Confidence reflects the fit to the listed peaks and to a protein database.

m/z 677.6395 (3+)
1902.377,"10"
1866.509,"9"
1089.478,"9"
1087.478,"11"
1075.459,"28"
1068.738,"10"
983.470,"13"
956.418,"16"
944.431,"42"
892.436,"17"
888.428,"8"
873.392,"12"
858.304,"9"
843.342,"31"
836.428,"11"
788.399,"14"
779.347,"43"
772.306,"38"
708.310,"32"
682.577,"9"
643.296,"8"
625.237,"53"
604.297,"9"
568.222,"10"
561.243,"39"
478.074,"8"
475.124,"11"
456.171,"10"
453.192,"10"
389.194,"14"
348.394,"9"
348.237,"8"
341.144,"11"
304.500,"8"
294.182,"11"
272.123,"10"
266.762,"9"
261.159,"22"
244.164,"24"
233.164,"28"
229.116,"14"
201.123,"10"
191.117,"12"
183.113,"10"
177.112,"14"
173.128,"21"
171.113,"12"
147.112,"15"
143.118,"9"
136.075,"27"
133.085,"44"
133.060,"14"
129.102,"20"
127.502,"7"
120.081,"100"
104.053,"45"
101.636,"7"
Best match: LFEVDPDGAMLAFGDMM[Oxidation]R
Confidence: low, 50%
Competing matches: LFEVDPDGAMLAFGDM[Oxidation]MR (low, 50%)
Same sequence; the site is what is uncertain.
Protein match: Acyl-[acyl-carrier-protein] desaturase (AXG93_4548s1100, A0A176W9S2)
Peak identities, taking the likeliest candidate:
imm M: 104.053
imm F: 120.081
internal EV-CO: 201.123
internal EV: 229.116
a2: 233.164
b2: 261.159
internal PDGA: 341.144
y3-CH4SO: 389.194
y3: 453.192
y5-CH4SO: 561.243
y4: 568.222
b5: 604.297
y5: 625.237
y6-CH4SO: 708.310
y6: 772.306
y7-CH4SO: 779.347
y7: 843.342
b8: 873.392
b9: 944.431
y8: 956.418
b10: 1075.459
y9: 1087.478

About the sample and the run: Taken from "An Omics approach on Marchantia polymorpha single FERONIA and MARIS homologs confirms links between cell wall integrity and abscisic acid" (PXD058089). Organism: Marchantia polymorpha. Sample details: run type: fraction series; material: thallus with rhizoids; pooled conditions: Tak-1, Tak-2, Mpfer-1, Mpmri-1; extract: strong cation exchange fractionation; fraction: SCX fraction 6. Enzyme: trypsin. The instrument in this experiment was Q Exactive Plus; ions were fragmented by HCD.